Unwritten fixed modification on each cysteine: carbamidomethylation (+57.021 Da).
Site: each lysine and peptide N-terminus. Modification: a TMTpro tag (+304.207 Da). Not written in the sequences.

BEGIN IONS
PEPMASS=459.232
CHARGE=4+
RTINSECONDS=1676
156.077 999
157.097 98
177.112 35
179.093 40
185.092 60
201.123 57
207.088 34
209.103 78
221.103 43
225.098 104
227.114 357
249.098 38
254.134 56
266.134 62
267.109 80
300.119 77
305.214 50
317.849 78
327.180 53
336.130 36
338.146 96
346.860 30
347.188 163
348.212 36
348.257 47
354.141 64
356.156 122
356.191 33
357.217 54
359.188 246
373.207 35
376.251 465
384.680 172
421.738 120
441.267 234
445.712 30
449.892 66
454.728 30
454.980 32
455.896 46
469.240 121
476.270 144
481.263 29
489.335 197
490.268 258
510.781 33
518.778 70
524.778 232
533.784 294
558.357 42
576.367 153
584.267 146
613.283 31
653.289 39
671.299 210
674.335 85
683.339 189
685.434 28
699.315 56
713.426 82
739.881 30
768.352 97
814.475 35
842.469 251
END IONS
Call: AISHEHSPSDLEAH
Match confidence: 99%
Other contenders: none
Modifications: only the fixed ones
Molecular formula: C72[13C]7H121N21[15N]2O27
Calculated mass: 1832.8978 Da
Explained intensity: 81%
Protein match: Serine/threonine-protein phosphatase 2A 65 kDa regulatory subunit A alpha isoform (Ppp2r1a, Q76MZ3)
Organism: Mus musculus
Observed mass: 1832.899 Da
What each peak is: y1 156.077; y2 227.114; y3 356.156; y4 469.240; y5 584.267; y6 671.299; y7 768.352; y7^2 384.680; b1 376.251; b2 489.335; b3 576.367; b4 713.426; b4^2 357.217; b5 842.469; b5^2 421.738; b6^2 490.268; b6^3 327.180; b7^2 533.784; b7^3 356.191; b10^2 683.339; b10^3 455.896; b11^2 739.881; y2-18 209.103; y3-18 338.146; y6-18 653.289; b3-18 558.357; b4-18^2 348.212; b6-18^2 481.263; b7-18^2 524.778; b10-18^2 674.335; a1 348.257; a4 685.434; a5 814.475; prec-18^4 454.728; int(SP-28) 157.097; int(SP) 185.092; int(IS) 201.123; int(SH-18) 207.088; int(SH) 225.098; int(HE-18) 249.098; int(HE) 267.109; int(PSD) 300.119; int(SHE-18) 336.130; int(SHE) 354.141; int(PSDLEA) 613.283; intact tag 305.214; prec-18^4+i 454.980

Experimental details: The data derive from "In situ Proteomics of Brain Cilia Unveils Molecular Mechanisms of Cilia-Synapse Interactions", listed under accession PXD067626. The biological material was derived from Mus musculus. The sample: extract: streptavidin-enriched biotinylated proteins; fraction: fraction 2. Digestion was done with trypsin. The peptide ions were fragmented by HCD.